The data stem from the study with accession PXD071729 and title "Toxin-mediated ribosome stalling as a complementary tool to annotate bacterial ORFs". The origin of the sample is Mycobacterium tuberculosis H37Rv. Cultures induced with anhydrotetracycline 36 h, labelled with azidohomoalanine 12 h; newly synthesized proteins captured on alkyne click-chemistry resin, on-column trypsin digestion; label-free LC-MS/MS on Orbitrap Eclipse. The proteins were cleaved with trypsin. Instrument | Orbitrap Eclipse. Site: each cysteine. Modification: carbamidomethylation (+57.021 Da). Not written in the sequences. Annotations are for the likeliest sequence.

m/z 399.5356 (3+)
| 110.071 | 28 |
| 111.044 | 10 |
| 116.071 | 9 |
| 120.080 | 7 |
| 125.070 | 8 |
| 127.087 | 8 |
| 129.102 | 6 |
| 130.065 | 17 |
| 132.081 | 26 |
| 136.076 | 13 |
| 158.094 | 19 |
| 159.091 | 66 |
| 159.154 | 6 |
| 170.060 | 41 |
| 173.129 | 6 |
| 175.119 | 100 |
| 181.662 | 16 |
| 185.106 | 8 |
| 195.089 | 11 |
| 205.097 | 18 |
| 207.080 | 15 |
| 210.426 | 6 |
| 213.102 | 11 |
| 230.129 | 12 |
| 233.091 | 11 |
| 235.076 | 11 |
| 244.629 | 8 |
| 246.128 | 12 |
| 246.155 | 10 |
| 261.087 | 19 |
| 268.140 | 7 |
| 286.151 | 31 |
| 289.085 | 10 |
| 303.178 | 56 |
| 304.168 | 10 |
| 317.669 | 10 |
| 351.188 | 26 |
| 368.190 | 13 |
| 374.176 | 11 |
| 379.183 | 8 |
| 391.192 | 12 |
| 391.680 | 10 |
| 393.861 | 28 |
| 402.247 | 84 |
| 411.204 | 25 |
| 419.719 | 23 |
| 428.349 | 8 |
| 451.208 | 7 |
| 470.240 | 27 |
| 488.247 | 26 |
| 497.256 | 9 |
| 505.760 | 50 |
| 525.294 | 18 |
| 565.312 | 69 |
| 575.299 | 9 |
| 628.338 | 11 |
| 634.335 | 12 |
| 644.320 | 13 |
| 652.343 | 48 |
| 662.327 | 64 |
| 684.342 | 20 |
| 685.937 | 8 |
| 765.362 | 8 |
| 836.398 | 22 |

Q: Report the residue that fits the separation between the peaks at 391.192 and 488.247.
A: The observed gap, 97.055, agrees with the residue mass of proline (P), 97.053.

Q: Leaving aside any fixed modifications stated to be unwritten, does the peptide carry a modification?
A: The answer is no.

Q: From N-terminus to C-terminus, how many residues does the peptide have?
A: Number of residues: 10.

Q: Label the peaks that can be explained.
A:
175.119: y(1)+
159.091: immonium W
505.760: y(9)++
393.861: p-NH3+++
110.071: immonium H
470.240: y(8)++
351.188: y(6)++
488.247: y(4)+
411.204: y(7)-NH3++
419.719: y(7)++
684.342: y(6)-NH3+
158.094: y(1)-NH3+
230.129: a(2)+
391.192: y(3)+
244.629: y(4)++

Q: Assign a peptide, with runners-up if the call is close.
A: WATHGRPTDR
Estimated confidence: 0.99

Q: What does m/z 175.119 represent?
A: m/z: 175.119 | Ion: y(1)+ | Description: the last residue (R), charge 1+

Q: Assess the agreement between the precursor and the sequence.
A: From the calculated m/z, 399.5355, an error of +0.3 ppm follows.

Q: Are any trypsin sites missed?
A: Missed cleavages: none.

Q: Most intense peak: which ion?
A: The peak at m/z 175.119 comes from y(1)+, that is, the last residue (R), charge 1+.